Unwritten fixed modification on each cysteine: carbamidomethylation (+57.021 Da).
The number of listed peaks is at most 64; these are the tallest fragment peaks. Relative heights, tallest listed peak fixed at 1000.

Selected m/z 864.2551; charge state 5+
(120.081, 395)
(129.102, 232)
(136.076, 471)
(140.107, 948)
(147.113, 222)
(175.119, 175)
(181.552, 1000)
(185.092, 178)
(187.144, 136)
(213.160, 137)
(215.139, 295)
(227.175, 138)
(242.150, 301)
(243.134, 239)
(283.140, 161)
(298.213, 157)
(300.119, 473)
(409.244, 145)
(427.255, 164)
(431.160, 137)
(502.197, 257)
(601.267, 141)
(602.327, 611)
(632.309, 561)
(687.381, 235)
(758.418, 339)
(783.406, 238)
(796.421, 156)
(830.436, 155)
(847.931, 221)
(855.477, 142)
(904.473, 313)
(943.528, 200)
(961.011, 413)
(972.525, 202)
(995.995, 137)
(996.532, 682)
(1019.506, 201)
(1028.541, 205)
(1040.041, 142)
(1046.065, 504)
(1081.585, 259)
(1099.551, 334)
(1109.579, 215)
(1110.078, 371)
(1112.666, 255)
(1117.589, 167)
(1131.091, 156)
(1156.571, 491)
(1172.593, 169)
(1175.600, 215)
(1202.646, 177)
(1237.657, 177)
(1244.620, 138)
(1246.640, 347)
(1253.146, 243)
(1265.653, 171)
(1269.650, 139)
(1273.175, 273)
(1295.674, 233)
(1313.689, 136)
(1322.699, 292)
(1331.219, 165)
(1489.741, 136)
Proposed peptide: LTLYDIAHTPGVAADLSHIETK[Propionyl]AAVK[Propionyl]GYLGPEQLPDCLK, probability 0.40 or anything else, probability 0.60
Observed mass: 4316.239 Da
Ion assignments:
129.102 → y(1)-H2O+
136.076 → Y immonium
147.113 → y(1)+
187.144 → a(2)+
215.139 → b(2)+
242.150 → VAA internal
632.309 → y(5)+
943.528 → b(26)+++
1028.541 → b(9)+
1099.551 → y(9)+
1110.078 → b(21)++
1156.571 → y(10)+
1237.657 → b(23)++
1269.650 → y(11)+
1273.175 → b(24)++
1313.689 → b(25)-H2O++
1322.699 → b(25)++
1489.741 → y(13)+

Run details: Organisms in this study: Escherichia coli and Homo sapiens. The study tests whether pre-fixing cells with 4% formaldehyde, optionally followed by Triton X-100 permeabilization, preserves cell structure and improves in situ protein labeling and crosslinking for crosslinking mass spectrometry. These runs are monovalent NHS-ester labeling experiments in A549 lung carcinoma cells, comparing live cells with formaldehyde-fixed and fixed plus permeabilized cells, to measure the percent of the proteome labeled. The proteins were cleaved with trypsin. Setup: Orbitrap Eclipse, HCD.